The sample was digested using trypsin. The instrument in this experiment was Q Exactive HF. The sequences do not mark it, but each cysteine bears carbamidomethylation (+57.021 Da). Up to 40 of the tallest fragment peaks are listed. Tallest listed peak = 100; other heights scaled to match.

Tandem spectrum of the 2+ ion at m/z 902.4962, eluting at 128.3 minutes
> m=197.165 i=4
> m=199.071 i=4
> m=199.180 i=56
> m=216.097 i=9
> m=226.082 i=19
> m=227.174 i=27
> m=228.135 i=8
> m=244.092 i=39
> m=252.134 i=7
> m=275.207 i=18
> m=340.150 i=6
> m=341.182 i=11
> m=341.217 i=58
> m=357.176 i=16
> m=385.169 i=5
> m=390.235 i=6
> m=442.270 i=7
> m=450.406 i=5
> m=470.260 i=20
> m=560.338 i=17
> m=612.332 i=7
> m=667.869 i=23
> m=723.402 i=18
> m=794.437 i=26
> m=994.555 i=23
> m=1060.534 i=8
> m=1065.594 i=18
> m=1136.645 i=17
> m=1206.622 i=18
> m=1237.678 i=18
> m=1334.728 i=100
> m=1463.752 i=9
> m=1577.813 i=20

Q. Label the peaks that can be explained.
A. 275.207 -> y2 | 390.235 -> y3 | 560.338 -> y5 | 723.402 -> y6 | 794.437 -> y7 | 994.555 -> y9 | 1065.594 -> y10 | 1237.678 -> y12 | 1334.728 -> y13 | 667.869 -> y13(2+) | 1577.813 -> y15 | 227.174 -> b2 | 341.217 -> b3 | 470.260 -> b4 | 199.180 -> a2 | 216.097 -> internal-NE-28 | 226.082 -> internal-NE-18 | 228.135 -> internal-IN | 244.092 -> internal-NE | 341.182 -> internal-PTAA | 357.176 -> internal-INE

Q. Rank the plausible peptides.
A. IINEPTAASLAYGLDKK, 99%

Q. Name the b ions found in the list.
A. b2, b3 and b4.

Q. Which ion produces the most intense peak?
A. The annotation at m/z 1334.728 is y13, which stands for the last 13 residues (PTAASLAYGLDKK), charge 1+.

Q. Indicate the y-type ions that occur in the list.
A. y2, y3, y5, y6, y7, y9, y10, y12, y13 and y15.